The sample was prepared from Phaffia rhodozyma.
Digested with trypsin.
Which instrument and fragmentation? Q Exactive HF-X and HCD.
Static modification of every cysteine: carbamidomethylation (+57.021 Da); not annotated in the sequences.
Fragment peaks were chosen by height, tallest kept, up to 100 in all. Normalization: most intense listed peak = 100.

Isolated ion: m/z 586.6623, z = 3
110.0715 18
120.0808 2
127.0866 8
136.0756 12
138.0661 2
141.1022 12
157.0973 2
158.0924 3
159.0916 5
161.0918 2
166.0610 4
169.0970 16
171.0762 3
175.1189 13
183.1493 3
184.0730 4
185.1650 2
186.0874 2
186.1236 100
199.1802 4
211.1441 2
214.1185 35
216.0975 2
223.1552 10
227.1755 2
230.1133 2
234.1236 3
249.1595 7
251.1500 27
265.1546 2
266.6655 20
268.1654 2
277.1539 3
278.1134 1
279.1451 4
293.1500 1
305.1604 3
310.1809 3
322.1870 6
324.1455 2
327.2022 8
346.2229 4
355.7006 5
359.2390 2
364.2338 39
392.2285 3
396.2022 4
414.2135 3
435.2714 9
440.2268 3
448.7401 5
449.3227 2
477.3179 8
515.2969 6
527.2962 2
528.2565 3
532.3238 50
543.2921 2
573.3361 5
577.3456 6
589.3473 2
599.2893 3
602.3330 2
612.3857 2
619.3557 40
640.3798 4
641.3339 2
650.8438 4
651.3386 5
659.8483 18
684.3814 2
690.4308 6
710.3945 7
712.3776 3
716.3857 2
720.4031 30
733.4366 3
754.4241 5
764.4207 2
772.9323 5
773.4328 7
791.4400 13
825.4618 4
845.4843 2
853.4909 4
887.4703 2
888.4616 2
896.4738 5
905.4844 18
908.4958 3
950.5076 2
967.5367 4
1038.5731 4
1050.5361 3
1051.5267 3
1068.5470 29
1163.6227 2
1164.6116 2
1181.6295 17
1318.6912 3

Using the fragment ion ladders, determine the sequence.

Precursor m/z 586.6623, charge 3+, neutral mass 1756.965 Da.

The y series goes from the C-terminus, and its starting value is water plus a proton (19.018):
y1 175.1189: +156.1011 = R
y2 322.1870: +147.0681 = F
y3 435.2714: +113.0844 = L/I
y4 532.3238: +97.0524 = P
y5 619.3557: +87.0319 = S
y6 720.4031: +101.0474 = T
y7 791.4400: +71.0369 = A
y8 905.4844: +114.0444 = N
y9 1068.5470: +163.0626 = Y
y10 1181.6295: +113.0825 = L/I
y11 1318.6912: +137.0617 = H
From the last y ion up to MH+: 439.28 = a gap, not read here

Start at 1.007 (a proton) and follow the b series from the N-terminus:
b2 214.1185: +213.1112 = a mass that would fit G + R, or N + V
b3 327.2022: +113.0837 = L/I
b5 577.3456: +250.1434 = a mass that would fit H + L/I
b6 690.4308: +113.0852 = L/I
b7 853.4909: +163.0601 = Y
b8 967.5367: +114.0458 = N
b9 1038.5731: +71.0364 = A

Given the precursor mass, the b ion at 327.2022 and the y ion at 1318.6912 break bonds that are 113.09 apart: L/I

So far the sequence reads [gap 213.1112]LLHLYNATSPLFR, with masses in place of the unread parts. L is written for L/I.

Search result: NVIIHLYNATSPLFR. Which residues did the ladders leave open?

- NV: calculated 213.111, observed 213.1112
Total: 1756.962 Da calculated, 1756.965 Da from the precursor.

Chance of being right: 99%
Interpreted peaks: 110.0715 imm(H) | 120.0808 imm(F) | 136.0756 imm(Y) | 158.0924 y1-NH3 | 175.1189 y1 | 183.1493 int PL-CO | 186.0874 int NA | 186.1236 a2 | 199.1802 int II-CO | 211.1441 int PL | 214.1185 b2 | 223.1552 int IH-CO | 227.1755 int II | 249.1595 int LY-CO | 251.1500 int IH | 266.6655 y4^2 | 277.1539 int LY | 278.1134 int YN | 305.1604 y2-NH3 | 310.1809 y5^2 | 322.1870 y2 | 327.2022 b3 | 364.2338 int IIH | 414.2135 int HLY | 435.2714 y3 | 477.3179 int IIHL | 515.2969 y4-NH3 | 527.2962 int IHLY | 528.2565 int HLYN | 532.3238 y4 | 577.3456 b5 | 602.3330 y5-NH3 | 619.3557 y5 | 650.8438 y11-H2O^2 | 651.3386 y11-NH3^2 | 659.8483 y11^2 | 690.4308 b6 | 716.3857 y12^2 | 720.4031 y6 | 764.4207 y13-NH3^2 | 772.9323 y13^2 | 773.4328 y7-H2O | 791.4400 y7 | 853.4909 b7 | 887.4703 y8-H2O | 888.4616 y8-NH3 | 905.4844 y8 | 950.5076 b8-NH3 | 967.5367 b8 | 1038.5731 b9 | 1050.5361 y9-H2O | 1051.5267 y9-NH3 | 1068.5470 y9 | 1163.6227 y10-H2O | 1164.6116 y10-NH3 | 1181.6295 y10 | 1318.6912 y11